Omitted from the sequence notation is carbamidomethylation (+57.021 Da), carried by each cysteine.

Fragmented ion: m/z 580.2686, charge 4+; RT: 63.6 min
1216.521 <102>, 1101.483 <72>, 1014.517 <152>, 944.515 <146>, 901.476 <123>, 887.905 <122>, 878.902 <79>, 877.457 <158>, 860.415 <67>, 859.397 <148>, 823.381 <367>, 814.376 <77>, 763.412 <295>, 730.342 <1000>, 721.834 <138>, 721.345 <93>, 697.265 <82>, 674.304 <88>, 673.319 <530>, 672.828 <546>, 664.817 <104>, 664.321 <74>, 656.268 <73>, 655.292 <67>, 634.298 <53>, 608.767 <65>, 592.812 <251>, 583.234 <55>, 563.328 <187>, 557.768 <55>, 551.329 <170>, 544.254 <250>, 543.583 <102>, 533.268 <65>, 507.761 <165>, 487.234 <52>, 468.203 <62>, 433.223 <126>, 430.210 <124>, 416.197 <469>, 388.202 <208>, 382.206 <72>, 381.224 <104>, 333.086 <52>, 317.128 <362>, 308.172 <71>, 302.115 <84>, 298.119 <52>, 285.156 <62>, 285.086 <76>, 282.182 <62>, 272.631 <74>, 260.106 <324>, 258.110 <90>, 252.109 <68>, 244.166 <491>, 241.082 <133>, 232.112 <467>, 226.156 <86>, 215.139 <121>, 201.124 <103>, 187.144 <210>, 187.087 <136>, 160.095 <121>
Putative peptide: CVGVQEWDCGIHNPDGIHPK, 0.99
Formula: C99H148N30O31S2
Share of listed intensity explained: 68%
Bond coverage: 14 of 19
Protein match: Glutamate dehydrogenase (WBGene00304687, A0A8R1V652)
Protein positions: 308-327
Measured neutral mass: 2317.045 Da
Residues the ladder does not order: C1-V2, G10-I11, P14-D15, G16-I17, P19-K20
Marked peaks: 226.156 is y2-18, 232.112 is a2, 244.166 is y2, 252.109 is HN internal, 258.110 is QE internal, 260.106 is b2, 285.156 is GVQ internal, 302.115 is WD internal, 308.172 is GIH internal, 317.128 is b3, 333.086 is DCG internal, 381.224 is y3, 382.206 is y7^2, 388.202 is a4, 416.197 is b4, 468.203 is CGIH internal, 487.234 is y13^3, 507.761 is y9^2, 544.254 is b5, 551.329 is y5, 592.812 is y11^2, 655.292 is b6-18, 656.268 is b6-17, 664.321 is y12-17^2, 664.817 is y12-17^2 isotope, 672.828 is y12^2, 721.834 is y13-17^2, 730.342 is y13^2, 763.412 is y7, 814.376 is y14-18^2, 823.381 is y14^2, 877.457 is y8, 878.902 is y15-18^2, 887.905 is y15^2, 1014.517 is y9

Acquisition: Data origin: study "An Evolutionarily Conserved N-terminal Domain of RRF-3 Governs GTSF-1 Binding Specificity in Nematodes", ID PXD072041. The study's record names Caenorhabditis briggsae and Pristionchus pacificus. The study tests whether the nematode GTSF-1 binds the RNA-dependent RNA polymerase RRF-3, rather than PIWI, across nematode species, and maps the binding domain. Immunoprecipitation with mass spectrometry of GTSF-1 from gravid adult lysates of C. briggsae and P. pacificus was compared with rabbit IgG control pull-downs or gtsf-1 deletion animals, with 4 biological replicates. Experimental condition: material: whole animals (gravid adults); genotype: wild type; treatment: IgG control (rabbit IgG); time: adult; extract: immunoprecipitation. The peptides result from digestion with trypsin. Fragmentation: HCD; instrument: Q Exactive Plus.